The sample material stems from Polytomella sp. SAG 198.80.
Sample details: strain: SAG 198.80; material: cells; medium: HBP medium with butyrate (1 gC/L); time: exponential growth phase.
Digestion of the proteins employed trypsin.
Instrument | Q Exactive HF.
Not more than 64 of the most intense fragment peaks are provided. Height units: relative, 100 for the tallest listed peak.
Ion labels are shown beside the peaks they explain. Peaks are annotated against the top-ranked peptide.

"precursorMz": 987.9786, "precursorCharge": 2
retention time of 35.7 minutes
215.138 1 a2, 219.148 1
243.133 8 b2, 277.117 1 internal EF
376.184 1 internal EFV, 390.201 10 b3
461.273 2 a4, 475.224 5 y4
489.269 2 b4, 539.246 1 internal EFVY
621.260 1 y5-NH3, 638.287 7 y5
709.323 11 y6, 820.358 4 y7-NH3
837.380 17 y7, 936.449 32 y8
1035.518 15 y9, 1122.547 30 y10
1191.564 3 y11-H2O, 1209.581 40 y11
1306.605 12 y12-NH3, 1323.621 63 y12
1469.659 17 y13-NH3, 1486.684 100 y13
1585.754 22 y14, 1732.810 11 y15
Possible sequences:
  IEFVYNSSVVQAYGNER (almost certain, 99%)
Elemental formula: C88H131N23O29
Monoisotopic mass: 1973.9483 Da
Precursor error: -2.9 ppm
Intensity explained: 100%
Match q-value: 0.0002
Measured neutral mass: 1973.943 Da